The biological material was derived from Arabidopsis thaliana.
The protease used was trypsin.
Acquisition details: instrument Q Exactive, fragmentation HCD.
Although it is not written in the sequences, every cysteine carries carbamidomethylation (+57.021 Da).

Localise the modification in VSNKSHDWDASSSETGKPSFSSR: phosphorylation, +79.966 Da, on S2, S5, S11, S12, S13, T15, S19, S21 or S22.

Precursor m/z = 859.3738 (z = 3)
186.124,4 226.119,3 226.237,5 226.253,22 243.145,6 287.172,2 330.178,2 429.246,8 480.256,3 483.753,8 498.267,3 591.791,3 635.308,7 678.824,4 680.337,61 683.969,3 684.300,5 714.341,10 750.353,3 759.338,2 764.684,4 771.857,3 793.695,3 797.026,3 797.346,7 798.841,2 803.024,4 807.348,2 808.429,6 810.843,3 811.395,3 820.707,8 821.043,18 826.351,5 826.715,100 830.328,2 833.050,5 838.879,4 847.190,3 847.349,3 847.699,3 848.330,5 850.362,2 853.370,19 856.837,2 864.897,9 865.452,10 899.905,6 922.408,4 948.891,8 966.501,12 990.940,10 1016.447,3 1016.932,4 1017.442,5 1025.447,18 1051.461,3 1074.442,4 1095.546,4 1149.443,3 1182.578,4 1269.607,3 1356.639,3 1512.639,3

The location is S5: VSNKS[Phospho]HDWDASSSETGKPSFSSR. The assignment to S5 agrees with b4 at 429.246 and y19++ at 1074.442, while the assignment to S2 does not. On the basis of y14++ at 714.341, y16++ at 864.897 and y18++ at 990.940, the site that fits is S5, not S11. y14++ at 714.341, y16++ at 864.897 and y18++ at 990.940 will fit S5 but will not fit S12.

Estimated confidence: 98%
Peak labels:
m/z 186.124: internal GK
m/z 243.145: internal NK
m/z 287.172: internal TGK
m/z 330.178: internal SNK
m/z 429.246: b4
m/z 483.753: y9++
m/z 498.267: b5-H3PO4
m/z 591.791: y11++
m/z 635.308: y12++
m/z 678.824: y13++
m/z 680.337: y6
m/z 714.341: y14++
m/z 750.353: b7-H3PO4
m/z 771.857: y15++
m/z 797.346: y21+++
m/z 807.348: b15-H3PO4++
m/z 808.429: y7
m/z 826.351: y22+++
m/z 826.715: parent-H3PO4+++
m/z 848.330: b7
m/z 853.370: parent-H2O+++
m/z 864.897: y16++
m/z 865.452: y8
m/z 899.905: b17-H3PO4++
m/z 922.408: y17++
m/z 948.891: b17++
m/z 966.501: y9
m/z 990.940: y18++
m/z 1025.447: y19-H3PO4++
m/z 1051.461: b9-H3PO4
m/z 1074.442: y19++
m/z 1095.546: y10
m/z 1149.443: b9
m/z 1182.578: y11
m/z 1269.607: y12
m/z 1356.639: y13
m/z 1512.639: b14-H3PO4